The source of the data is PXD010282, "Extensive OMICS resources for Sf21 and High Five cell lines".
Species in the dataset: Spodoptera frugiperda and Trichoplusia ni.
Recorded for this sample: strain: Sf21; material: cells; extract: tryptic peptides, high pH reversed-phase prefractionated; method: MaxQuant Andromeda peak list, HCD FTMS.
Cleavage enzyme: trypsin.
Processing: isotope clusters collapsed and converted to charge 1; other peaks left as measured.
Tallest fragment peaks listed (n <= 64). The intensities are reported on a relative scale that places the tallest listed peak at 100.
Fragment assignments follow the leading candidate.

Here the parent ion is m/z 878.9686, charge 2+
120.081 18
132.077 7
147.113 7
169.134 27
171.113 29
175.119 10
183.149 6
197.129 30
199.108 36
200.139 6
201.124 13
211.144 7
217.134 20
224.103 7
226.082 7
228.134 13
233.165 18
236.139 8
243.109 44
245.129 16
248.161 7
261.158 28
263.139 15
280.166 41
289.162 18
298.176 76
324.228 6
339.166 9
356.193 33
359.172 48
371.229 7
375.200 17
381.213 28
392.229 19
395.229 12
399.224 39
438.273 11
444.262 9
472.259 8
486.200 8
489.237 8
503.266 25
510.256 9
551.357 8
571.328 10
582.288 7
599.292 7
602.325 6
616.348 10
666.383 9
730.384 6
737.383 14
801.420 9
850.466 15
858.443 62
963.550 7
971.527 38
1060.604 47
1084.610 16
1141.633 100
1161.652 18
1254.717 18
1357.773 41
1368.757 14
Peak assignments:
m/z 175.119: y1
m/z 289.162: y2
m/z 489.237: y4
m/z 602.325: y5
m/z 730.384: y6
m/z 801.420: y7
m/z 858.443: y8
m/z 971.527: y9
m/z 1084.610: y10
m/z 1141.633: y11
m/z 1254.717: y12
m/z 1368.757: y13
m/z 850.466: y16(2+)
m/z 224.103: b3-H2O
m/z 486.200: b5-NH3
m/z 359.172: PFN internal
m/z 375.200: FNI internal
m/z 472.259: PFNI internal
m/z 120.081: imm. F
Proposed sequence: GSPFNIGLIGAQLAENR
Confidence in the match: almost certain
Formula: C77H125N23O24; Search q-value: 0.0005; Stretches of unproven order: S2-F4, A14-E15